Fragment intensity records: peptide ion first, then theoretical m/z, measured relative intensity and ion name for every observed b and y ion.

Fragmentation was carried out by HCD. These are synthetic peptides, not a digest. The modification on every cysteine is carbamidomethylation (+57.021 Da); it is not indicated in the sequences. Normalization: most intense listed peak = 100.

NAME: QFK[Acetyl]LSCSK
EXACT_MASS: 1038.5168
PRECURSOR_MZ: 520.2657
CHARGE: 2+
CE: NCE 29
147.113|10 = y1
234.145|17 = y2
276.134|11 = b2
382.702|21 = y6++
394.175|19 = y3
446.240|8 = b3
456.236|6 = y7++
481.208|100 = y4
594.292|90 = y5
764.397|45 = y6
893.419|2 = b7
911.466|9 = y7

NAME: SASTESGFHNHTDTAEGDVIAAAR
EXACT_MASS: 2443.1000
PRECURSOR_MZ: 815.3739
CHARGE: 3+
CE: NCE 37
159.076|100 = b2
175.119|40 = y1
246.108|23 = b3
246.156|12 = y2
317.193|18 = y3
347.156|3 = b4
388.230|44 = y4
476.199|4 = b5
501.314|46 = y5
578.244|3 = b11++
600.383|89 = y6
686.282|5 = b13++
713.850|6 = y14++
715.410|16 = y7
736.805|4 = b14++
770.871|6 = y15++
772.431|91 = y8
839.401|16 = y16++
901.474|54 = y9
912.935|4 = y17++
922.870|4 = b18++
941.446|6 = y18++
972.511|38 = y10
984.962|17 = y19++
1018.422|4 = b10
1049.483|8 = y20++
1073.559|50 = y11
1100.007|8 = y21++
1135.501|7 = b23++
1143.523|10 = y22++
1188.585|40 = y12
1289.633|37 = y13
1426.692|27 = y14
1540.735|15 = y15

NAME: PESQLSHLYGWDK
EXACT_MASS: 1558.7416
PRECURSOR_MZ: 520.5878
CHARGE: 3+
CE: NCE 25
147.113|10 = y1
227.103|23 = b2
262.140|3 = y2
390.188|32 = b7++
442.193|3 = b4
446.730|18 = b8++
459.727|7 = y7++
503.243|3 = y8++
505.241|12 = y4
528.261|3 = b9++
556.772|3 = b10++
559.785|4 = y9++
623.814|4 = y10++
667.330|100 = y11++
668.304|31 = y5
707.325|19 = b12++
731.852|62 = y12++
779.368|4 = b7
781.388|22 = y6
892.452|2 = b8
918.447|7 = y7
1005.479|4 = y8

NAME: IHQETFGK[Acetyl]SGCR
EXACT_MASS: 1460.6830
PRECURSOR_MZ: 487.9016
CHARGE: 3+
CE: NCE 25
175.119|3 = y1
240.105|7 = y4++
251.150|7 = b2
305.153|3 = b5++
325.158|10 = y5++
335.150|3 = y2
353.669|10 = y6++
379.209|5 = b3
392.171|28 = y3
407.198|1 = b7++
427.203|8 = y7++
477.727|1 = y8++
479.203|100 = y4
492.251|6 = b8++
508.251|7 = b4
535.767|3 = b9++
609.299|22 = b5
649.309|13 = y5
706.330|35 = y6
756.367|11 = b6
813.389|9 = b7
853.398|4 = y7
983.495|2 = b8